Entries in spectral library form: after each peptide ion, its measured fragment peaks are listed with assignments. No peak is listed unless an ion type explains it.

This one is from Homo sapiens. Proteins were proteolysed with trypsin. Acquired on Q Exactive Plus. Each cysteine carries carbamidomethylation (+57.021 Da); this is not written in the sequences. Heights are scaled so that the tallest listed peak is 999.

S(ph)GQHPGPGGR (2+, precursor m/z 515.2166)
> 175.119|36 "y1"
> 235.119|40 "HP internal"
> 255.109|104 "b3-H3PO4"
> 270.649|54 "y6²⁺"
> 339.178|217 "y7²⁺"
> 386.215|52 "y4"
> 392.168|176 "b4-H3PO4"
> 443.236|103 "y5"
> 466.229|999 "p-H3PO4²⁺"
> 540.289|906 "y6"
> 677.348|138 "y7"
How sure: 0.99

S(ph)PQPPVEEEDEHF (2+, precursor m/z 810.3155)
> 120.080|75 "imm F"
> 167.081|86 "b2-H3PO4"
> 195.112|27 "PP internal"
> 226.118|63 "PQ internal"
> 265.057|99 "b2"
> 267.109|51 "EH internal"
> 295.139|981 "b3-H3PO4"
> 303.144|113 "y2"
> 393.116|243 "b3"
> 414.177|50 "y3-H2O"
> 423.225|65 "PPVE internal"
> 432.186|58 "y3"
> 565.735|115 "y9²⁺"
> 614.261|500 "y10²⁺"
> 681.309|86 "PPVEEE internal"
> 934.340|107 "y7"
> 1130.457|190 "y9"
> 1209.499|124 "y10-H2O"
> 1227.513|999 "y10"
How sure: 0.99